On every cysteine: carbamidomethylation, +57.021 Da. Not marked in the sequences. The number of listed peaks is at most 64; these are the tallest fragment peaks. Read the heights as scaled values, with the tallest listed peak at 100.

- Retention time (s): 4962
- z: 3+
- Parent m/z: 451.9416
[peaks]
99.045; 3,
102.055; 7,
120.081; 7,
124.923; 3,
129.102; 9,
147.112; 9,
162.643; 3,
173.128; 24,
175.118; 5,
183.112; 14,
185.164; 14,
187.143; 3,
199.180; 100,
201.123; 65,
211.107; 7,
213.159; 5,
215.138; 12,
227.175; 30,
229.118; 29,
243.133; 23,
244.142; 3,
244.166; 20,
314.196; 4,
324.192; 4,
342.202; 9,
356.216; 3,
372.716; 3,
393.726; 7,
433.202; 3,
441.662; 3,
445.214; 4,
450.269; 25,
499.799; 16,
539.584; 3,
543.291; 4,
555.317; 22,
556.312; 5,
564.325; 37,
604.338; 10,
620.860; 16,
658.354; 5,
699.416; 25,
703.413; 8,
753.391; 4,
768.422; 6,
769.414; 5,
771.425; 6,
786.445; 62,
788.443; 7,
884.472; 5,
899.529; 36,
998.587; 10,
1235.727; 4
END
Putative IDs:
1) LLEVLSGERLPK, 0.55
2) LLEVISGERLPK, 0.45
Leucine and isoleucine cannot be told apart here.
Measured neutral mass: 1352.803 Da
Interpreted peaks, taking the likeliest candidate: E immonium at 102.055 | y1-18 at 129.102 | y1 at 147.112 | int LS-28 at 173.128 | int LS-18 at 183.112 | int VL-28 at 185.164 | a2 at 199.180 | int LS at 201.123 | int EV-18 at 211.107 | int VL at 213.159 | int LE-28 at 215.138 | b2 at 227.175 | int EV at 229.118 | int LE at 243.133 | y2 at 244.166 | int LEV-18 at 324.192 | int LEV at 342.202 | b3 at 356.216 | y7^2+ at 393.726 | y8^2+ at 450.269 | y9^2+ at 499.799 | y10-18^2+ at 555.317 | y10^2+ at 564.325 | y11^2+ at 620.860 | y6 at 699.416 | y7-17 at 769.414 | y7 at 786.445 | y8 at 899.529 | y9 at 998.587

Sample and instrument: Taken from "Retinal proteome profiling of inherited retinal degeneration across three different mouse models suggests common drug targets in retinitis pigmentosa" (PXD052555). The sample analysed here came from Mus musculus. Sample details: material: retina; genotype: Pde6b rd10 homozygous; health: retinitis pigmentosa model; time: postnatal day 38; setting: dark rearing to postnatal day 28, then cyclic light rearing for 9 days; sex: female. Protein cleavage by trypsin. Acquisition: HCD on Q Exactive.